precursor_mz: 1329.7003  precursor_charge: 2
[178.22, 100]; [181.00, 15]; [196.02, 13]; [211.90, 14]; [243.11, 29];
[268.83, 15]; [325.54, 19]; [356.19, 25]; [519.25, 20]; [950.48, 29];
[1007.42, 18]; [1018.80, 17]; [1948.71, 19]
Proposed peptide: NQIYIQLSEVDKTKEELTEHIK
Assignment confidence: tentative, 60%
Observed mass: 2657.386 Da
Fragment assignments: 243.11 (b2+), 356.19 (b3+), 519.25 (b4+)

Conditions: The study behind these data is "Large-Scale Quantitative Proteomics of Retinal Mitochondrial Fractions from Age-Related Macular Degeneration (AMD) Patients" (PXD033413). Sample species: Homo sapiens. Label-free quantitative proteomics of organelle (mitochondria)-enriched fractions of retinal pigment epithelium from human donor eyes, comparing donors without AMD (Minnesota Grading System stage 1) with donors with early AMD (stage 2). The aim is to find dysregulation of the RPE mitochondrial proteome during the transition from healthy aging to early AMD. The sample: material: retinal pigment epithelium, organelle-enriched fraction; clinical group: no AMD (Minnesota Grading System stage 1). The digesting enzyme was trypsin. Instrument for these spectra: Orbitrap Fusion Lumos.